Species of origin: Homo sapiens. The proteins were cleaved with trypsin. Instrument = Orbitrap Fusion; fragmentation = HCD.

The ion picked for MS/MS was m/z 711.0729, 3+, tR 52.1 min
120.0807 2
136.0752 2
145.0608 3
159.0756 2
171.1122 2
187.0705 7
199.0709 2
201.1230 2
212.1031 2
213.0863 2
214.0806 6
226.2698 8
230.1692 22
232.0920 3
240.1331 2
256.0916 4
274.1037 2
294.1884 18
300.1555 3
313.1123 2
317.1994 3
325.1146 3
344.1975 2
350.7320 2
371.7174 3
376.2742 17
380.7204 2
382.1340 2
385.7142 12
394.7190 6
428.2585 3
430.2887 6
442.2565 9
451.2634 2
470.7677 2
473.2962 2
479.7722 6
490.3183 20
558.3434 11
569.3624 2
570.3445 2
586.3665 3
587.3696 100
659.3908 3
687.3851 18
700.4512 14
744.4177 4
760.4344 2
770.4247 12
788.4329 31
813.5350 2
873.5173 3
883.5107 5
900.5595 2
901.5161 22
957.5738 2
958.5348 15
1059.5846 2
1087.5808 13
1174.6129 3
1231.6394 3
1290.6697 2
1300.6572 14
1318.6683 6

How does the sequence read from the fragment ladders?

Given a precursor m/z of 711.0729 and a charge of 3+, the neutral mass equals 2130.197 Da.

Starting from water plus a proton (19.018), the y series reads from the C-terminus:
y1 376.2742: +357.2564 = K(+229.16)
y2 490.3183: +114.0441 = N
y3 587.3696: +97.0513 = P
y4 700.4512: +113.0816 = L/I
y5 813.5350: +113.0838 = L/I
y6 900.5595: +87.0245 = S
From: last y ion; to: whole peptide (MH+); difference: 1230.64 = unidentified residues

b ladder, read from the N-terminal end, beginning with a proton (1.007):
b1 317.1994: +316.1921 = S with the terminal +229.16
b2 430.2887: +113.0893 = L/I
b3 558.3434: +128.0547 = Q
b4 687.3851: +129.0417 = E
b5 788.4329: +101.0478 = T
b6 901.5161: +113.0832 = L/I
b7 958.5348: +57.0187 = G
b8 1087.5808: +129.0460 = E
b9 1174.6129: +87.0321 = S
b10 1231.6394: +57.0265 = G
b11 1318.6683: +87.0289 = S

This spectrum was matched to (+229.16)-SIQETLGESGSLLPNK(+229.16), which has a computed mass of 2130.194 Da. Caveat: nothing in these steps tells L from I.

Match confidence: 99%
Annotation:
y1	376.2742
y2	490.3183
y3	587.3696
y3(2+)	294.1884
y4	700.4512
y4(2+)	350.7320
y5	813.5350
y6	900.5595
b1	317.1994
b2	430.2887
b3	558.3434
b4	687.3851
b5	788.4329
b6	901.5161
b7	958.5348
b8	1087.5808
b9	1174.6129
b10	1231.6394
b11	1318.6683
y2-NH3	473.2962
y3-H2O	569.3624
y3-NH3	570.3445
b5-H2O	770.4247
b6-H2O	883.5107
b11-H2O	1300.6572
a4	659.3908
a5	760.4344
a6	873.5173
a8	1059.5846
a11	1290.6697
int(SG)	145.0608
int(GE-CO)	159.0756
int(LG)	171.1122
int(GE)	187.0705
int(SL)	201.1230
int(PN)	212.1031
int(SGS-H2O)	214.0806
int(SGS)	232.0920
int(GES-H2O)	256.0916
int(GES)	274.1037
int(LGE)	300.1555
cleaved tag	230.1692